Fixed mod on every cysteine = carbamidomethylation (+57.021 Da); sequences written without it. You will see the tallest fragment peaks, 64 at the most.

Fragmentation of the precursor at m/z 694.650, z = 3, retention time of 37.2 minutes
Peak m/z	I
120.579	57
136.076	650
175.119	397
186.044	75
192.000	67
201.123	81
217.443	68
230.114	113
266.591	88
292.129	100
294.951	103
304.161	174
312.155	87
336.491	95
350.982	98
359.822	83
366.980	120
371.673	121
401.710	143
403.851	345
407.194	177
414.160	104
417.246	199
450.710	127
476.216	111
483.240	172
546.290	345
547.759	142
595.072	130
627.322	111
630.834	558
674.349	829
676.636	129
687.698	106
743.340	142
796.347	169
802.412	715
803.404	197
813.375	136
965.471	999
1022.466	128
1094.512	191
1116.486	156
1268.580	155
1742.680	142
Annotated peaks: 175.119 -> y1, 304.161 -> y2, 417.246 -> y3, 546.290 -> y4, 674.349 -> y5, 802.412 -> y6, 401.710 -> y6++, 965.471 -> y7, 483.240 -> y7++, 1094.512 -> y8, 547.759 -> y8++, 1268.580 -> y10, 230.114 -> b2, 813.375 -> b9, 1116.486 -> b12, 414.160 -> b5-NH3, 796.347 -> b9-NH3, 292.129 -> internal-YQ, 312.155 -> internal-PVD, 136.076 -> imm Y
Call: QTSGGPVDASSEYQQELER picked at isotope +1
Probability: 90%
Modifications: none
Monoisotopic mass: 2079.9345 Da
Bond coverage: 10 of 18
Taxon: Homo sapiens
Observed mass: 2080.928 Da (M+1 peak)

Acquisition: Organism: Homo sapiens. The digestion used trypsin. For these spectra the fragmentation method was HCD.